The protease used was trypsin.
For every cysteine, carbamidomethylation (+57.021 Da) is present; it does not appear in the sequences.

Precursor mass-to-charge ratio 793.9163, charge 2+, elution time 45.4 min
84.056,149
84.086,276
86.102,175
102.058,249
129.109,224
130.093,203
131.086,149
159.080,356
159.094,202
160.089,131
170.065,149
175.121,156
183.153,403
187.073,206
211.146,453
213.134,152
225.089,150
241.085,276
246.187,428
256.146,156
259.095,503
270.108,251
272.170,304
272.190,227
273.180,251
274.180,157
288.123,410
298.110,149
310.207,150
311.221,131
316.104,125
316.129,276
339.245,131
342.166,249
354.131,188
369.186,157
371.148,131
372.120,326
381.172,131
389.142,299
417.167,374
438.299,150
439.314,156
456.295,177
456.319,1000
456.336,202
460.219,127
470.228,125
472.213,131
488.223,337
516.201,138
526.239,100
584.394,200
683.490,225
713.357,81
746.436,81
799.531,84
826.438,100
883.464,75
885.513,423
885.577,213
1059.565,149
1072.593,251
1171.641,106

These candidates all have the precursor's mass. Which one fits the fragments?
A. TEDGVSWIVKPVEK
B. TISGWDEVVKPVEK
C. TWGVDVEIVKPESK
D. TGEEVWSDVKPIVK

Candidate D. In terms of matched b and y ions, the counts are 0 for A, 0 for B, 1 for C and 8 for D.

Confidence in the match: 99%
Fragment matches:
246.187  y2
456.319  y4
584.394  y5
683.490  y6
885.513  y8
159.080  b2
288.123  b3
417.167  b4
130.093  y1-NH3
439.314  y4-NH3
270.108  b3-H2O
131.086  a2
339.245  KPI internal
488.223  VWSD internal
102.058  Imm-E
159.094  Imm-W